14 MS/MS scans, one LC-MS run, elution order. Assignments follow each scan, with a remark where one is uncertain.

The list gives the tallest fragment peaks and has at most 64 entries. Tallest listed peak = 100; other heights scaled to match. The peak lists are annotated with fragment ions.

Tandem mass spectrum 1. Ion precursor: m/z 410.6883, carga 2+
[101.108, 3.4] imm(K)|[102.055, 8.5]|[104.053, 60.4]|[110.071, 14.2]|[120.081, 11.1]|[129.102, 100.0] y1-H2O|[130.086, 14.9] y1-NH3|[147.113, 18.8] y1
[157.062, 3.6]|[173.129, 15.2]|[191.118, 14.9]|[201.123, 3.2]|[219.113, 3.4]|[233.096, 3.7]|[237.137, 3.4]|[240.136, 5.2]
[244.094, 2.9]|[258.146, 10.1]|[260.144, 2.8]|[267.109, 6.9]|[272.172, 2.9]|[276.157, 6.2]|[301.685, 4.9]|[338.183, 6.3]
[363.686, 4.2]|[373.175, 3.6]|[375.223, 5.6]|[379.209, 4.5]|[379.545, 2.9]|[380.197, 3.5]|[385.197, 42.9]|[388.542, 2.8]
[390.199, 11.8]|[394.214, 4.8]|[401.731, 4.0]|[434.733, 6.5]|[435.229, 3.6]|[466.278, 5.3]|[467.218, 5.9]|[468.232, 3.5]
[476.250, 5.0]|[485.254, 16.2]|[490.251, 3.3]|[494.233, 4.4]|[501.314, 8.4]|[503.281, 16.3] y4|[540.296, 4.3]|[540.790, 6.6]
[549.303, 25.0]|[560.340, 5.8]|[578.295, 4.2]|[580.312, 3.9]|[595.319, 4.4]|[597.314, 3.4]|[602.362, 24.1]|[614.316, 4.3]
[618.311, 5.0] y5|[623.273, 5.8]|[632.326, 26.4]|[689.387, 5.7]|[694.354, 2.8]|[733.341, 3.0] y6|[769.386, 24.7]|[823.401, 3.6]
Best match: SDDDQIK
P(correct): 0.85
Next best: none
Probably mixed in: MKTVHEINEK, charge 3, m/z 410.22; its peaks: b2 at 260.144 | y2 at 276.157 | y3 at 390.199 | b5 at 597.314 | y5 at 632.326 | y6 at 769.386

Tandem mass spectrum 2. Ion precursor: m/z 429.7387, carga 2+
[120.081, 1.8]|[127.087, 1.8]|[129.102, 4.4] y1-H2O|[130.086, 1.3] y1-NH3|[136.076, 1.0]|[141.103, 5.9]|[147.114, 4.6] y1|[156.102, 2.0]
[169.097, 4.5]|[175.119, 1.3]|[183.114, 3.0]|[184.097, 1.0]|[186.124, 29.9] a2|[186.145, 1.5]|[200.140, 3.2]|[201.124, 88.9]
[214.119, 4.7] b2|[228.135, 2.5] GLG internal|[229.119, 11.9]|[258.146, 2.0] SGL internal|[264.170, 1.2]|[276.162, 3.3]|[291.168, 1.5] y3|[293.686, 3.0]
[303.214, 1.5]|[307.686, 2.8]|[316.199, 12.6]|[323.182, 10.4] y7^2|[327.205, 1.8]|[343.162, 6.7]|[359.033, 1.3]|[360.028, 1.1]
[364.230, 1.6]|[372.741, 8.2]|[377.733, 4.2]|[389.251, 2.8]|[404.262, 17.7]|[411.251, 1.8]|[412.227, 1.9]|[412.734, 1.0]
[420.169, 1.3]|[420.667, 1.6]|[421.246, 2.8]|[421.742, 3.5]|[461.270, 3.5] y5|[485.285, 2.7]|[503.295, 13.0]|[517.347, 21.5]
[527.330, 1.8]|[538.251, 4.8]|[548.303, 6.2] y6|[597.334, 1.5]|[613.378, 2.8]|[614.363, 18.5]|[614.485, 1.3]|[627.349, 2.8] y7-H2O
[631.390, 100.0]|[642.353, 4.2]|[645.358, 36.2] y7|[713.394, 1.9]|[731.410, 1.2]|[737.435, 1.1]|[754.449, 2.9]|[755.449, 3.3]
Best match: NVPSGLGSK
P(correct): 0.85
Next best: none

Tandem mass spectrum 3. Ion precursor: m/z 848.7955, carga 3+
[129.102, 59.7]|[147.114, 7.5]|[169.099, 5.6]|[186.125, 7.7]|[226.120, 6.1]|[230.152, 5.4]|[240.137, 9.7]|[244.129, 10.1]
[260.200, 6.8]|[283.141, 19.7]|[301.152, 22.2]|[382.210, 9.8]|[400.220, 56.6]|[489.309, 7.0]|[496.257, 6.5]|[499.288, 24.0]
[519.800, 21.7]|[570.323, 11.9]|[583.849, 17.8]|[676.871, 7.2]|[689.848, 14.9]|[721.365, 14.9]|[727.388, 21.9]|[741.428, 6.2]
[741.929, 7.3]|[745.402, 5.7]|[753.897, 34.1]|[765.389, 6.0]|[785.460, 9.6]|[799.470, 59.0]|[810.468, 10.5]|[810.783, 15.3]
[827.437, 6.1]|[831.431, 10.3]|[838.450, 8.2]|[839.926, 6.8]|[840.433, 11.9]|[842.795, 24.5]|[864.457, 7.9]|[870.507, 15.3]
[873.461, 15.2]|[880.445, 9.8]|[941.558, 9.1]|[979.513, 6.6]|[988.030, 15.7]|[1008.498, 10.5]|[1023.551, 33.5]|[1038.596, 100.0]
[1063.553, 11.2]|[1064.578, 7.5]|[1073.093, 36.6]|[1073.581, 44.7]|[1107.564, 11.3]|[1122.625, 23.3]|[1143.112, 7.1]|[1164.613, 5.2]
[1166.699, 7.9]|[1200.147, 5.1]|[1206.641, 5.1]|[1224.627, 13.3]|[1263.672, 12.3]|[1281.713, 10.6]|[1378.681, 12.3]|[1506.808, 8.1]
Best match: no reliable match

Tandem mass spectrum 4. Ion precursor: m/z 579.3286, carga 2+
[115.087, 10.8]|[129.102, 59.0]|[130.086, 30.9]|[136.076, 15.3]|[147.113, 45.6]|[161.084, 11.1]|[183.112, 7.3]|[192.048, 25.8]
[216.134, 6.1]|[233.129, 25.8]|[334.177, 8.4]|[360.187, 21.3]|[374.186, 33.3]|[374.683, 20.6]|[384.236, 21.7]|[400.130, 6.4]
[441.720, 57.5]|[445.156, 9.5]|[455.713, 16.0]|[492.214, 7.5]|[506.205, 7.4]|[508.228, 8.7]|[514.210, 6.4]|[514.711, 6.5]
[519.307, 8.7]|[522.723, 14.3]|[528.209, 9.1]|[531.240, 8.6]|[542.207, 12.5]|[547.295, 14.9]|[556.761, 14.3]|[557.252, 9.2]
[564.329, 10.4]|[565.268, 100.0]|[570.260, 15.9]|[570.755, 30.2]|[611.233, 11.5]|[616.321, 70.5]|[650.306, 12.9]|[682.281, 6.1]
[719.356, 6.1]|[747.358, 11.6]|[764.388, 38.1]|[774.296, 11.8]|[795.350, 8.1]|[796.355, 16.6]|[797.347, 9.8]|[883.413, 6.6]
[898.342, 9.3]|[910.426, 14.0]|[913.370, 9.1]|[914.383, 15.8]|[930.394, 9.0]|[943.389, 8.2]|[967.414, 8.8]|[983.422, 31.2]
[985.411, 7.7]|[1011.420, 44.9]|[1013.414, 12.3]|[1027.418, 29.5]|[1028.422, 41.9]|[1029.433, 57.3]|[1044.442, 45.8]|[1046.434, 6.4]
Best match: none found

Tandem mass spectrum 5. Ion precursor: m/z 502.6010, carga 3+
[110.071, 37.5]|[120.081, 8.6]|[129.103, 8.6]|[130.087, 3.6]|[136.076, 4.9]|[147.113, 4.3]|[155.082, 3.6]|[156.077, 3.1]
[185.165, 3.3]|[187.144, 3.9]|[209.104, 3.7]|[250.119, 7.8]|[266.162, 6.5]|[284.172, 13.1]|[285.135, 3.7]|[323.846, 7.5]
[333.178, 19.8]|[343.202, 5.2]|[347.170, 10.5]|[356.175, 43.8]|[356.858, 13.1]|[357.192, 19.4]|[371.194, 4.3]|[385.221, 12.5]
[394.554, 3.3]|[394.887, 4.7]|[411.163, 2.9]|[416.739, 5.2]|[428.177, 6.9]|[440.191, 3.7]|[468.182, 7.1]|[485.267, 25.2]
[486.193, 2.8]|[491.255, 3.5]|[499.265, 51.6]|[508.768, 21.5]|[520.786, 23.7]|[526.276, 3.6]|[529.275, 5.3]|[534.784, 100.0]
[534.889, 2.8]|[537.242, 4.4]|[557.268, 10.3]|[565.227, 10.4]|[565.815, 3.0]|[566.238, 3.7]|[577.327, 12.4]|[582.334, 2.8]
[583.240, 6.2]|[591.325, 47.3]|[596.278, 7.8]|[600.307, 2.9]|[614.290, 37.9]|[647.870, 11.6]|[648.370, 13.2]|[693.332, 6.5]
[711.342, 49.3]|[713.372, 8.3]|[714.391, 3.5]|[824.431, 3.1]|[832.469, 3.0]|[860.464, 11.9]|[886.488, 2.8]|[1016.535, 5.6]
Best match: unidentified
Seems to contain ions of: RKEDAIFHALLPGGSEHK, charge 4, m/z 502.02; its peaks: y1 at 147.113 | y2 at 284.172 | b4 at 529.275 | y5 at 557.268 | b5 at 600.307 | y6 at 614.290 | y7 at 711.342 | y8 at 824.431 | b7 at 860.464

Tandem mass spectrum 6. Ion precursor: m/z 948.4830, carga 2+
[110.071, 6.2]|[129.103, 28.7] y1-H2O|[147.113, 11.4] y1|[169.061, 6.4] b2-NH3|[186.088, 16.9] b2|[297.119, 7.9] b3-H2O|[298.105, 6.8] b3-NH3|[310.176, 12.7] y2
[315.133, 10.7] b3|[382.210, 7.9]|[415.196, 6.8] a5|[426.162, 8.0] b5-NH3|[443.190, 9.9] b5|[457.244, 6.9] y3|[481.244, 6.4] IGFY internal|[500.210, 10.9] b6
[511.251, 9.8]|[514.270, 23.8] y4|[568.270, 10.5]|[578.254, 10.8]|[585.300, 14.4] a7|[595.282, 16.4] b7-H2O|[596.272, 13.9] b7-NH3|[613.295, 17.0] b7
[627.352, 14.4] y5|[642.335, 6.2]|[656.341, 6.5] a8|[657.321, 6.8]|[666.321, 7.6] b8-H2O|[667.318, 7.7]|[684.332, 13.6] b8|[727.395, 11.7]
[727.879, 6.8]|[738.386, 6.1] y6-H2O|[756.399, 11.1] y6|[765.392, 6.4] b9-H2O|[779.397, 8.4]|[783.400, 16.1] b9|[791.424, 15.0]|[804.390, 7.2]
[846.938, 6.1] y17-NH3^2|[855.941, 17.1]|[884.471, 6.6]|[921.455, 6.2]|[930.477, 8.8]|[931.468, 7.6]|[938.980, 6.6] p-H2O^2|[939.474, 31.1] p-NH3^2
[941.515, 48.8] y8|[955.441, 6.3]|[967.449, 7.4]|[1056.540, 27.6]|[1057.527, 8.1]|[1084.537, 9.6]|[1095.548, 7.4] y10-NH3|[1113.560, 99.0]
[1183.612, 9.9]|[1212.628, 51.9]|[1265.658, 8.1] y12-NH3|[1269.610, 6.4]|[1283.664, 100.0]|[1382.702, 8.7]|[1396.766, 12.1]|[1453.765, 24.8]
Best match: GQEGAGIAVGNGKEIGFYK via the M+1 peak
P(correct): 0.90
Next best: none

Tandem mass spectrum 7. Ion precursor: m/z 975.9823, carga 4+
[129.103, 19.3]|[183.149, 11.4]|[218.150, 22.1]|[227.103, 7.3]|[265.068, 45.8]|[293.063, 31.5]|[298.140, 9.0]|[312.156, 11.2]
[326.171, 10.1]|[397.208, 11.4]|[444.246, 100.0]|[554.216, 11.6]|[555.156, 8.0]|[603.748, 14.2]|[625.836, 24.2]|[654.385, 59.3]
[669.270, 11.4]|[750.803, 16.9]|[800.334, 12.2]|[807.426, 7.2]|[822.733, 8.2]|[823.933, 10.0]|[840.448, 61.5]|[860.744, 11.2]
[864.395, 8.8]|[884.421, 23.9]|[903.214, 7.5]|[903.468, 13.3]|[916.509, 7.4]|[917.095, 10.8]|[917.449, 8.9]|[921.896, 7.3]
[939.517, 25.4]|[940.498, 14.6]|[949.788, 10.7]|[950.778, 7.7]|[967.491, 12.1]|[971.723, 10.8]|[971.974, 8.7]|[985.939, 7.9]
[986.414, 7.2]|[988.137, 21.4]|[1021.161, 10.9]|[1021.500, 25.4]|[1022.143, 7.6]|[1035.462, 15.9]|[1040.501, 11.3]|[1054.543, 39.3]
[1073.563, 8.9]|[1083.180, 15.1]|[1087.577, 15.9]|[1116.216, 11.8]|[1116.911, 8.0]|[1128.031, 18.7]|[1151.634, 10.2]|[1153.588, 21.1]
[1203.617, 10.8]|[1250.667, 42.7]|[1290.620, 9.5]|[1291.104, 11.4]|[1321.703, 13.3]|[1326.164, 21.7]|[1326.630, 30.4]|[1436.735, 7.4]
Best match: not identified

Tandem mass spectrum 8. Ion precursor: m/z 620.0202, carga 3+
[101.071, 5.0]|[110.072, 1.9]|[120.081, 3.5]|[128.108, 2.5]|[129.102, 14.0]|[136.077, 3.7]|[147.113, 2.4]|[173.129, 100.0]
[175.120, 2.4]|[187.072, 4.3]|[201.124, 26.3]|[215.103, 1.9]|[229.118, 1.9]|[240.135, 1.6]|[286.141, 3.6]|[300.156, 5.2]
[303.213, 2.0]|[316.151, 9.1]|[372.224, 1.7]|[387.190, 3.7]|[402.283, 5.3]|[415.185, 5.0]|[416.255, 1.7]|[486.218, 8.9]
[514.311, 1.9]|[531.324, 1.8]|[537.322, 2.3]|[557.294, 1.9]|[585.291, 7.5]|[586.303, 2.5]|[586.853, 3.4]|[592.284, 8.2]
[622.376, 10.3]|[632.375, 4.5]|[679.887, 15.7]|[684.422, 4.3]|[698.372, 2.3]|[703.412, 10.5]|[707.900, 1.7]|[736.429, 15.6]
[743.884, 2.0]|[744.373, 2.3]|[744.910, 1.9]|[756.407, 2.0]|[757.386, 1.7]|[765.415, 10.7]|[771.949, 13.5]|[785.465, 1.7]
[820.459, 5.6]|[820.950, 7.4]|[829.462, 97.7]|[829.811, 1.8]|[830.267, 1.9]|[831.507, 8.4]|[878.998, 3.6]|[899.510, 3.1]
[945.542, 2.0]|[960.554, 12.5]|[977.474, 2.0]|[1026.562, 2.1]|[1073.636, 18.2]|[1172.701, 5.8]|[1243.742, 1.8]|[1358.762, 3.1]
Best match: no reliable match

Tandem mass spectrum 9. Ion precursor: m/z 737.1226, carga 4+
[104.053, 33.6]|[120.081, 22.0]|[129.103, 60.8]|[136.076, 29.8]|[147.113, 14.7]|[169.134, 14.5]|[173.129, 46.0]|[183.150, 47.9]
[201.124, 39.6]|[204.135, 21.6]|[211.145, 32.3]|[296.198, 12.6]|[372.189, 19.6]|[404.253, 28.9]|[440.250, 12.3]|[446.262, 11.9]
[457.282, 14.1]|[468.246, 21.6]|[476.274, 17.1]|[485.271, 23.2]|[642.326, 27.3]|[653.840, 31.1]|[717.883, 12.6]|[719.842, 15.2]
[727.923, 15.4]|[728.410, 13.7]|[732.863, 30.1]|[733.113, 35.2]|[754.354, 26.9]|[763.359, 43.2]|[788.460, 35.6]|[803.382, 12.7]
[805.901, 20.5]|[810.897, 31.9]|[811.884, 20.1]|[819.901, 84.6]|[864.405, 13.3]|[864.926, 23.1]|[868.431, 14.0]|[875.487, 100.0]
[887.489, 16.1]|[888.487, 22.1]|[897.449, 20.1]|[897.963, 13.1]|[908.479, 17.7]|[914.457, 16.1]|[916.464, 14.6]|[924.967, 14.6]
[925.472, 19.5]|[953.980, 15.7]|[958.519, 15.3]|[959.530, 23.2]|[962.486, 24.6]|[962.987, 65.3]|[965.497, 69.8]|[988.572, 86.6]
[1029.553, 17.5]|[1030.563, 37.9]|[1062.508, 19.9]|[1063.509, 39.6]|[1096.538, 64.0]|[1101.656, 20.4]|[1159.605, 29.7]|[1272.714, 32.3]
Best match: no peptide assigned

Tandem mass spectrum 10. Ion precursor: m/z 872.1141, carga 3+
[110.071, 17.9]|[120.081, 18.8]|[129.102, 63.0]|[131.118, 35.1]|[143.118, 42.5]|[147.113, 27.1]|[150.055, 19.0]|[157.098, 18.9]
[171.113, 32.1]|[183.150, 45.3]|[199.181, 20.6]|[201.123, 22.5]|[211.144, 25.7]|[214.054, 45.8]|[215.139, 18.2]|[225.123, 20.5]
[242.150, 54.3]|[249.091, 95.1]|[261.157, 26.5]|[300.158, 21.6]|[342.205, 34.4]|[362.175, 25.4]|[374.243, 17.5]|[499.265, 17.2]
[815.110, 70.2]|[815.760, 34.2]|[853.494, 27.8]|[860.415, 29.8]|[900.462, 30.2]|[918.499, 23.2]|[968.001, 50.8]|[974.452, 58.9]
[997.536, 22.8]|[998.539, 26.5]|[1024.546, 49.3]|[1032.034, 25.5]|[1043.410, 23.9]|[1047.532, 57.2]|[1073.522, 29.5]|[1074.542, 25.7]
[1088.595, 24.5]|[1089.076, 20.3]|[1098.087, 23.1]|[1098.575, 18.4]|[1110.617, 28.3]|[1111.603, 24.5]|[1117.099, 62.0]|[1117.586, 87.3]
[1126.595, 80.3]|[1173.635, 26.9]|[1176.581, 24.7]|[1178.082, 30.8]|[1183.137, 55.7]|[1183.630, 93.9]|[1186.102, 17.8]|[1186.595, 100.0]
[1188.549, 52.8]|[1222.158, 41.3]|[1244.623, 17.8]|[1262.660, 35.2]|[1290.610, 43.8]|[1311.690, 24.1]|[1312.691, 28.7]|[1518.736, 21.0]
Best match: no confident match

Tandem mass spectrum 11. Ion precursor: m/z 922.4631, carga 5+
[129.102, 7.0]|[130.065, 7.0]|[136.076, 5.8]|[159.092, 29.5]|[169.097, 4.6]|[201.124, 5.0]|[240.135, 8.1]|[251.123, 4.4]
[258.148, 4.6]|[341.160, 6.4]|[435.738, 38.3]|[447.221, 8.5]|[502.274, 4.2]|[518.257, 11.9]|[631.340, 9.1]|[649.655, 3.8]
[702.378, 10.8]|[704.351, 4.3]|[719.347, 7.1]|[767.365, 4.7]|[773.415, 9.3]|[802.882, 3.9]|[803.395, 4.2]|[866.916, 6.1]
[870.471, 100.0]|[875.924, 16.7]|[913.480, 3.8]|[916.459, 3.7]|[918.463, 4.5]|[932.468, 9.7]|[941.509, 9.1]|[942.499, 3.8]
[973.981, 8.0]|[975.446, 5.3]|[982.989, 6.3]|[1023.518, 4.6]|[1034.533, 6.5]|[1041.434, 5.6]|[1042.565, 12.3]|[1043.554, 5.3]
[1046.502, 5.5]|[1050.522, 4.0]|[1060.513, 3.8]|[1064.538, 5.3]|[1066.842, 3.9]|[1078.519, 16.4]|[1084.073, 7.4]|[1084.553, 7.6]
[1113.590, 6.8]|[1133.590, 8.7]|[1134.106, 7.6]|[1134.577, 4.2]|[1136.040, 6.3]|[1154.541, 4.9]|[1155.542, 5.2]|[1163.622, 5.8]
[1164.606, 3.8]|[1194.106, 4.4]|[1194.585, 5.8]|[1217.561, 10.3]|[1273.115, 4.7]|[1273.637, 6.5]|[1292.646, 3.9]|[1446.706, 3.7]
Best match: unassigned

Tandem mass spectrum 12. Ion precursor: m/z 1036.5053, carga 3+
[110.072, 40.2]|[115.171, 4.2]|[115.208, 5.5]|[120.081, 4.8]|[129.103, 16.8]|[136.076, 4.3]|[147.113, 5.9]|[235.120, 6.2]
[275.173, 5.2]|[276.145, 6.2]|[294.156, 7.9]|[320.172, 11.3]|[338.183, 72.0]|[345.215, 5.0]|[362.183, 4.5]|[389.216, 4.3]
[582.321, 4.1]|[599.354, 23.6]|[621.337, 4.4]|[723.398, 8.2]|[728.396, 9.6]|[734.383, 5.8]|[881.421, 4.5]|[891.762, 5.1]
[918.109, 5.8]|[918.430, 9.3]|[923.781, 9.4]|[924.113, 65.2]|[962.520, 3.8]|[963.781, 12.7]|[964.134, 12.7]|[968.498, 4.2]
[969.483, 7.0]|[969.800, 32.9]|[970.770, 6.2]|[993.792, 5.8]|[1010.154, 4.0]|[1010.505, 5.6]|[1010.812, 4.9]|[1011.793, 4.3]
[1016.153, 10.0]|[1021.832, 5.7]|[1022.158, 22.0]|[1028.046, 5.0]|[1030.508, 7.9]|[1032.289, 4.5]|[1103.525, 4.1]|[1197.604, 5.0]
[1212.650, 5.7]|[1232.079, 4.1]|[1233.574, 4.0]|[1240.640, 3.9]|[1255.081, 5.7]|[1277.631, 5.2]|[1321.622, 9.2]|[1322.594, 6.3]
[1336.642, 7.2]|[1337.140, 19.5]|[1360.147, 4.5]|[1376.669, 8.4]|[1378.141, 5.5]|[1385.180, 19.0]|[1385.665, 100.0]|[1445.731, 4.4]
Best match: no peptide assigned

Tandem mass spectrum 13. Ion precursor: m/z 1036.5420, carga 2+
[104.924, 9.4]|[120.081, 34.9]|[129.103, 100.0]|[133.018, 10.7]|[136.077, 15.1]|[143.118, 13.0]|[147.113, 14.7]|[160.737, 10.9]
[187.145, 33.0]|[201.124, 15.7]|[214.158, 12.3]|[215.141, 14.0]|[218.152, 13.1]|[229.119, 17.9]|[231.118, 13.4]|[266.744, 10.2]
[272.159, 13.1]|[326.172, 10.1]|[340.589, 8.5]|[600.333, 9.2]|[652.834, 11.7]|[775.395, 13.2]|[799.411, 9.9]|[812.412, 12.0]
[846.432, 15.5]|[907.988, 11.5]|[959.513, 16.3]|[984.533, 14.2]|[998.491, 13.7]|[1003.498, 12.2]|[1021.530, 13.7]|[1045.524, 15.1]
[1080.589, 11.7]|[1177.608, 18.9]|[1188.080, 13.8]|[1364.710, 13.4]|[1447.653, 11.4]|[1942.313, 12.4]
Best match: none found

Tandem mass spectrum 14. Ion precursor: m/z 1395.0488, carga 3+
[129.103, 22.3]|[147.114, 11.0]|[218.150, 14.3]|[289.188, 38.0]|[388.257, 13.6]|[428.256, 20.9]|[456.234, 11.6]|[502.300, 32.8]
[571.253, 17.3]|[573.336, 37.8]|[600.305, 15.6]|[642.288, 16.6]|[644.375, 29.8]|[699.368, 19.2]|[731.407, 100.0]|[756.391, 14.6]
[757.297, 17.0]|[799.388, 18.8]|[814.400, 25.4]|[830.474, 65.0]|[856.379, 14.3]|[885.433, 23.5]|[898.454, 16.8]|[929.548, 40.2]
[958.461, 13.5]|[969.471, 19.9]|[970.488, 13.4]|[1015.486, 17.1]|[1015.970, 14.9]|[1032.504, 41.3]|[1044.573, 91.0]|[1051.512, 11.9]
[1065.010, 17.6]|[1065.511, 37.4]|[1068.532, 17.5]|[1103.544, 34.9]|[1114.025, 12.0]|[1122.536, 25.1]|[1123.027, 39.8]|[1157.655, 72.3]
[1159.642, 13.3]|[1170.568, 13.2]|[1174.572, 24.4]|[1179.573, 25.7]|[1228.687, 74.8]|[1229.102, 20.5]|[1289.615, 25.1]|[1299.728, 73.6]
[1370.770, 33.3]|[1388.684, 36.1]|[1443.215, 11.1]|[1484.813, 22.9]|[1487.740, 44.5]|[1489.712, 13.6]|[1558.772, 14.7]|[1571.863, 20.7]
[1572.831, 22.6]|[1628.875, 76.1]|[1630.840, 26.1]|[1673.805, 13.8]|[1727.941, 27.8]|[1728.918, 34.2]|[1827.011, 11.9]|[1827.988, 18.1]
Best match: no reliable match

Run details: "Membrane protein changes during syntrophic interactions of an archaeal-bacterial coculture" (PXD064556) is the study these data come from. The study covers Nitratidesulfovibrio vulgaris str. Hildenborough and Methanococcus maripaludis S2. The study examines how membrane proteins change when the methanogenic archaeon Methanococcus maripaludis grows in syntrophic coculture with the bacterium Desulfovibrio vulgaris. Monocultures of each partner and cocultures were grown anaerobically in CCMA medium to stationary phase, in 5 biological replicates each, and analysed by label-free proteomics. Stationary-phase cells pelleted, washed, sonicated in Tris; 100 µg protein reduced, alkylated and trypsin-digested by protein aggregation capture; peptides analysed by EASY nanoLC1000 with Orbitrap Exploris 480 MS/MS, label-free. Conditions of this sample: treatment: monoculture; material: whole cells; medium: CCMA medium, anaerobic, 37 °C; time: stationary phase. Proteolysis: trypsin. Mass spectrometer: Orbitrap Exploris 480. Fragmentation method: HCD.